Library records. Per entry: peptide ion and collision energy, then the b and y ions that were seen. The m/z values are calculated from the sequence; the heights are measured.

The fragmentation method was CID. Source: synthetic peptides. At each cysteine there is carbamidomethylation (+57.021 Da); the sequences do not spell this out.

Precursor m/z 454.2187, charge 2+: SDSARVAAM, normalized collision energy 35
150.058 = 43 [y(1)];
203.066 = 24 [b(2)];
221.095 = 57 [y(2)];
259.122 = 1 [b(5)^2];
274.155 = 1 [y(5)^2];
290.098 = 5 [b(3)];
292.133 = 6 [y(3)];
344.175 = 16 [b(7)^2];
353.189 = 13 [y(7)^2];
361.135 = 3 [b(4)];
379.693 = 30 [b(8)^2];
391.201 = 10 [y(4)];
517.237 = 13 [b(5)];
547.302 = 12 [y(5)];
616.305 = 16 [b(6)];
618.339 = 10 [y(6)];
687.342 = 92 [b(7)];
705.371 = 51 [y(7)];
758.379 = 100 [b(8)];
820.398 = 1 [y(8)]

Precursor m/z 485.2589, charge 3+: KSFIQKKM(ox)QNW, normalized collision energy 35
182.105 = 1 [b(3)^2];
205.097 = 5 [y(1)];
216.134 = 1 [b(2)];
319.140 = 1 [y(2)];
361.668 = 1 [y(5)^2];
363.203 = 1 [b(3)];
425.716 = 1 [y(6)^2];
430.771 = 1 [b(7)^2];
447.199 = 1 [y(3)];
476.287 = 3 [b(4)];
489.745 = 1 [y(7)^2];
504.289 = 1 [b(8)^2];
546.287 = 3 [y(8)^2];
568.318 = 2 [b(9)^2];
594.234 = 3 [y(4)];
604.345 = 1 [b(5)];
619.821 = 12 [y(9)^2];
625.340 = 12 [b(10)^2];
663.337 = 100 [y(10)^2];
722.329 = 2 [y(5)];
732.440 = 1 [b(6)];
850.424 = 1 [y(6)];
860.535 = 1 [b(7)];
978.483 = 1 [y(7)];
1007.571 = 1 [b(8)];
1091.567 = 1 [y(8)];
1135.629 = 1 [b(9)]

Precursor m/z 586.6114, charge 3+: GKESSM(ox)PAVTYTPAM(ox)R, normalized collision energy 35
175.119 = 1 [y(1)];
186.124 = 3 [b(2)];
197.099 = 1 [y(3)^2];
245.119 = 1 [b(5)^2];
245.626 = 12 [y(4)^2];
296.150 = 7 [y(5)^2];
315.166 = 1 [b(3)];
318.637 = 1 [b(6)^2];
322.154 = 1 [y(2)];
367.163 = 1 [b(7)^2];
377.681 = 11 [y(6)^2];
402.681 = 27 [b(8)^2];
428.205 = 21 [y(7)^2];
452.216 = 44 [b(9)^2];
477.739 = 7 [y(8)^2];
489.230 = 6 [b(5)];
490.244 = 84 [y(4)];
502.740 = 48 [b(10)^2];
513.258 = 1 [y(9)^2];
561.784 = 13 [y(10)^2];
591.292 = 6 [y(5)];
634.795 = 100 [b(12)^2];
635.302 = 100 [y(11)^2];
636.266 = 30 [b(6)];
683.321 = 1 [b(13)^2];
722.334 = 2 [y(13)^2];
733.319 = 5 [b(7)];
754.355 = 33 [y(6)];
792.358 = 3 [b(15)^2];
804.356 = 9 [b(8)];
850.903 = 1 [y(15)^2];
855.403 = 32 [y(7)];
903.424 = 24 [b(9)];
954.471 = 10 [y(8)];
1004.472 = 8 [b(10)];
1025.508 = 1 [y(9)];
1122.561 = 1 [y(10)];
1167.535 = 4 [b(11)];
1268.583 = 4 [b(12)];
1269.597 = 1 [y(11)]